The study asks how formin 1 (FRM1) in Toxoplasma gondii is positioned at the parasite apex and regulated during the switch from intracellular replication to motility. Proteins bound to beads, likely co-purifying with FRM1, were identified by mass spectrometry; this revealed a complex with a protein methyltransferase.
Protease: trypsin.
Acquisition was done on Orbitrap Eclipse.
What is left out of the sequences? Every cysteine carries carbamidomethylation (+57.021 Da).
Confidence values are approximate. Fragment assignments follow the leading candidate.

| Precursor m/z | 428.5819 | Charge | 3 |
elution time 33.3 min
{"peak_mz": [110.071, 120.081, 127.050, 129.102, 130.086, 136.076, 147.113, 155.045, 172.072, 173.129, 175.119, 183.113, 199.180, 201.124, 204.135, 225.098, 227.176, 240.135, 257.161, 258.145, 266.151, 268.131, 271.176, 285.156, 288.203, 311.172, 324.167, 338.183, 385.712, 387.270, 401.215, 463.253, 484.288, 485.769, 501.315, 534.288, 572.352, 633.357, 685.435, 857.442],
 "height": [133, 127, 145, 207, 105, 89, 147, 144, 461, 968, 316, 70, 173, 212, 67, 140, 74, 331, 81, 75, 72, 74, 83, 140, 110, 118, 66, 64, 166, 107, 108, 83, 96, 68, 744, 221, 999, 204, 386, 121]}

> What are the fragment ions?
mz,ion
147.113,y1 +K
463.253,y4 +STQ
534.288,y5 +A
633.357,y6 +V
385.712,y7(2+) +H
857.442,y8 +S
485.769,y9(2+) +L
201.124,b2 +SL
129.102,y1-18
130.086,y1-17
257.161,y2-18
258.145,y2-17
183.113,b2-18
173.129,a2
324.167,int. SHV
338.183,int. LSH
110.071,Imm-H

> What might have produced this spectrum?
- SLLLSHVASTQK: near certain

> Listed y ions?
y1, y4, y5, y6, y7, y8 and y9.

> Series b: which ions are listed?
b2.